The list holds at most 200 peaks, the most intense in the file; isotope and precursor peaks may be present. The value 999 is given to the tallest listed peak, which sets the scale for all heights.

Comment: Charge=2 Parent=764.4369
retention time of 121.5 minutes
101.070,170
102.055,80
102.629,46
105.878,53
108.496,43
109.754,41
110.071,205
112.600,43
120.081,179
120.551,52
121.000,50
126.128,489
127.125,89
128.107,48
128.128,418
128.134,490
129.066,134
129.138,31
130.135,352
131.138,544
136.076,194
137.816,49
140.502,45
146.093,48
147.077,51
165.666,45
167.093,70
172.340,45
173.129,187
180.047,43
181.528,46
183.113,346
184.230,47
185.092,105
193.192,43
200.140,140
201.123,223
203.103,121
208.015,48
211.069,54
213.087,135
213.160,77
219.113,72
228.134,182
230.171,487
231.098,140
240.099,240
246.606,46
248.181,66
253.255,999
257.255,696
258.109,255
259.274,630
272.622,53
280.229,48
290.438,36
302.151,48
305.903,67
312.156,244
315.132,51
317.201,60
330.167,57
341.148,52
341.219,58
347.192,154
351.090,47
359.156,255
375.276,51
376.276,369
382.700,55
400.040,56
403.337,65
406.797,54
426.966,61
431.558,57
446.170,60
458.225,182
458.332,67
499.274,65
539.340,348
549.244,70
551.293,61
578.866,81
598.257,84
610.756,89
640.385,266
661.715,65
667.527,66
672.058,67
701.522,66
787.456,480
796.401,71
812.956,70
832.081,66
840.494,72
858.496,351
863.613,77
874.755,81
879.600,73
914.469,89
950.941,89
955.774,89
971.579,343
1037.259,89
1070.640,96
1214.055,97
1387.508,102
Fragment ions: y1 376.276, y2 539.340, y3 640.385, y4 787.456, y5 858.496, y6 971.579, y7 1070.640, b2 201.123, b3 330.167, b4 458.225, b2-H2O 183.113, b3-H2O 312.156, a2 173.129, int. TEQ-H2O 341.148, int. QVL 341.219, int. TEQ 359.156, immonium Q 101.070, immonium E 102.055, immonium F 120.081, immonium Y 136.076, intact tag 230.171, reporter ion 126.128, reporter ion 127.125, reporter ion 128.128, reporter ion 128.134, reporter ion 129.138, reporter ion 130.135, reporter ion 131.138
Best match: VTEQVLAFTYK[TMT6plex]
Certainty: 0.99
Modified residues: a TMT 6/10/11-plex tag on K11 | Elemental formula: C69[13C]4H115N14[15N]O20 | Monoisotopic mass: 1526.8547 Da | Order not shown by the fragments: V1-T2

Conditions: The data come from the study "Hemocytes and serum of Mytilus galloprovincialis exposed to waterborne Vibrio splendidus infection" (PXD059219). Material from Mytilus galloprovincialis was analysed. Conditions of this sample: run type: fraction series; material: hemocytes; tmt mix: 5 control and 5 Vibrio splendidus infected pools; fraction: high pH fraction 6. Proteolysis: trypsin. Source instrument: LTQ Orbitrap Elite.